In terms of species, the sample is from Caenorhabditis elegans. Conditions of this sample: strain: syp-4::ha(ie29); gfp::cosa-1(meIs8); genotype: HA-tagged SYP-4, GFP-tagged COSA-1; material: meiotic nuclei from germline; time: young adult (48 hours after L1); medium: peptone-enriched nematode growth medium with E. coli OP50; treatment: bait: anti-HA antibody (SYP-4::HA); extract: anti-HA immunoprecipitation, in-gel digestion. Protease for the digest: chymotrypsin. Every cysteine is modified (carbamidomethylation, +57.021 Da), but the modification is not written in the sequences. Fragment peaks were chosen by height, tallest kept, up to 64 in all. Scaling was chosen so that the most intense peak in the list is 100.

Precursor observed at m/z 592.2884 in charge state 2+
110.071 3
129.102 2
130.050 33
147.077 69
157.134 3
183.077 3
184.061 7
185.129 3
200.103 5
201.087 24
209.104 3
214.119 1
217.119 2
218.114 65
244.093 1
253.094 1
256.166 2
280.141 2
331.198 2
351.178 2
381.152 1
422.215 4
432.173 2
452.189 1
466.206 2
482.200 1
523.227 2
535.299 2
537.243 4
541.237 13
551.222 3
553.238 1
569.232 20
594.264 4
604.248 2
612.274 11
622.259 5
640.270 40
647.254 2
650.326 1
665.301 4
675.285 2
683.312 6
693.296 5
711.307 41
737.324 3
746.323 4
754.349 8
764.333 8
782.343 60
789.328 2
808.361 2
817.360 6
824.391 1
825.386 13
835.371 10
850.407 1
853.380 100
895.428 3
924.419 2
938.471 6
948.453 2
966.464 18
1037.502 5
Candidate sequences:
1) STQDHAAAAIAQ | 0.99
PTMs: none; Mass error: -0.6 ppm; Matched intensity: 90%; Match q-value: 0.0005; Protein match: Adenosylhomocysteinase (ahcy-1, P27604); Taxon: Caenorhabditis elegans; Neutral mass: 1182.562 Da; Termini: one end was not made by the enzyme
Labelled peaks: 110.071 Imm-H | 130.050 y(1)-NH3 | 147.077 y(1) | 157.134 internal-AI-CO | 185.129 internal-AI | 200.103 y(2)-H2O | 201.087 y(2)-NH3 | 209.104 internal-HA | 214.119 internal-AAA | 218.114 y(2) | 244.093 internal-QD | 253.094 internal-DH | 256.166 internal-AAI | 280.141 internal-HAA | 331.198 y(3) | 351.178 internal-HAAA | 381.152 internal-QDH | 432.173 b(4) | 452.189 internal-QDHA | 482.200 internal-TQDH | 541.237 a(5) | 551.222 b(5)-H2O | 569.232 b(5) | 612.274 a(6) | 622.259 b(6)-H2O | 640.270 b(6) | 683.312 a(7) | 693.296 b(7)-H2O | 711.307 b(7) | 754.349 a(8) | 764.333 b(8)-H2O | 782.343 b(8) | 825.386 a(9) | 835.371 b(9)-H2O | 850.407 y(9)-NH3 | 853.380 b(9) | 938.471 a(10) | 948.453 b(10)-H2O | 966.464 b(10) | 1037.502 b(11)